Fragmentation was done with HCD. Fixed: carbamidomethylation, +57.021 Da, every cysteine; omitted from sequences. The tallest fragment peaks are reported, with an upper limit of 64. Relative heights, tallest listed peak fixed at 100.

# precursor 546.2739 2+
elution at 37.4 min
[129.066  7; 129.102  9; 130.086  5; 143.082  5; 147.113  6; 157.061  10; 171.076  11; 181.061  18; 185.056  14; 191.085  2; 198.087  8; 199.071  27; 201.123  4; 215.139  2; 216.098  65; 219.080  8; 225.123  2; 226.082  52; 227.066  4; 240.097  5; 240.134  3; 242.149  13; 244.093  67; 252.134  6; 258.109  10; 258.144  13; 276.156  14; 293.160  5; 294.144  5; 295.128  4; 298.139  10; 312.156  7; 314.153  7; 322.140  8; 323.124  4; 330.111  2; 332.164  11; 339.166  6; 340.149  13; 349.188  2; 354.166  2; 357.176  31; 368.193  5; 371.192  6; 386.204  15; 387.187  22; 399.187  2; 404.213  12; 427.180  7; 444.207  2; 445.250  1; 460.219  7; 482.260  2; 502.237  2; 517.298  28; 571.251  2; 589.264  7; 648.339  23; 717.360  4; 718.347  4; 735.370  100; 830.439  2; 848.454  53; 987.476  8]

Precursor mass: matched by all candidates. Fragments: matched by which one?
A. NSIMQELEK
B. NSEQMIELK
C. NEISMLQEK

Pick C, NEISMLQEK. Totals of matched b and y ions: 2 for A, 1 for B and 11 for C.

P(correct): 0.99
Peak assignments: [(129.102, "y1-18"), (130.086, "y1-17"), (147.113, "y1"), (191.085, "internal SM-28"), (201.123, "internal IS"), (216.098, "a2"), (219.080, "internal SM"), (226.082, "b2-18"), (227.066, "b2-17"), (240.097, "internal QE-18"), (242.149, "internal LQ"), (244.093, "b2"), (258.109, "internal QE"), (258.144, "y2-18"), (276.156, "y2"), (314.153, "internal ISM-18"), (332.164, "internal ISM"), (339.166, "b3-18"), (340.149, "b3-17"), (357.176, "b3"), (368.193, "y6^2"), (371.192, "internal LQE"), (386.204, "y3-18"), (387.187, "y3-17"), (404.213, "y3"), (427.180, "b4-17"), (444.207, "b4"), (445.250, "internal ISML"), (460.219, "internal SMLQ"), (502.237, "internal MLQE"), (517.298, "y4"), (648.339, "y5"), (717.360, "y6-18"), (718.347, "y6-17"), (735.370, "y6"), (830.439, "y7-18"), (848.454, "y7")]